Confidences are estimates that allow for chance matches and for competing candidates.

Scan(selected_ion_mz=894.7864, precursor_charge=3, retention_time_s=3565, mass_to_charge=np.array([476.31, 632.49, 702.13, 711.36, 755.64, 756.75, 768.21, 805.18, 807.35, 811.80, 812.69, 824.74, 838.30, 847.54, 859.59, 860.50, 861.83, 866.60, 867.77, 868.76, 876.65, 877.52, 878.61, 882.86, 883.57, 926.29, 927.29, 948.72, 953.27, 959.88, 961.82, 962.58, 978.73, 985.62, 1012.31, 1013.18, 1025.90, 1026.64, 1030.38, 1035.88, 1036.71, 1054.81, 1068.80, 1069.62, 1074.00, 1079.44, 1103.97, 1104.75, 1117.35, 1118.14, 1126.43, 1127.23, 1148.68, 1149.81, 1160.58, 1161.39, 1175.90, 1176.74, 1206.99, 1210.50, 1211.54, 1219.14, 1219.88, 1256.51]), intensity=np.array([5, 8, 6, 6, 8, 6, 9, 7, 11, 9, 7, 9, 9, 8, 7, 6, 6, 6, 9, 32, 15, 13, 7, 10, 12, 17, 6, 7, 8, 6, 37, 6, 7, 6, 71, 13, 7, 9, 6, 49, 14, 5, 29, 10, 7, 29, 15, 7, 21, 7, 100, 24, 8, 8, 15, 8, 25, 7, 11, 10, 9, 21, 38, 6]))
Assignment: MNSVDLTADLQALLTC(cam)PNVRHNLS [very likely, 90%]
Modified residues: carbamidomethylation on C16 | Elemental formula: C112H188N34O38S2 | Matched intensity: 42% | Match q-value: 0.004
Ion assignments: [(1126.43, "y20^2"), (1012.31, "y18^2"), (961.82, "y17^2"), (868.76, "y15^2"), (1079.44, "y9-NH3"), (1068.80, "y19^2"), (1175.90, "y21^2 or b21^2"), (1219.14, "y22^2"), (926.29, "y16^2"), (1160.58, "a11"), (811.80, "y14^2")]

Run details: Sample species: Bacillus subtilis subsp. subtilis str. 168. Sample conditions: strain: 168 trp+; material: cells (intracellular proteins); extract: Lys-C digest; method: LTQ Orbitrap Elite, CID. Which fragmentation method? CID. MS2 resolution: low (0.5 m/z tolerance).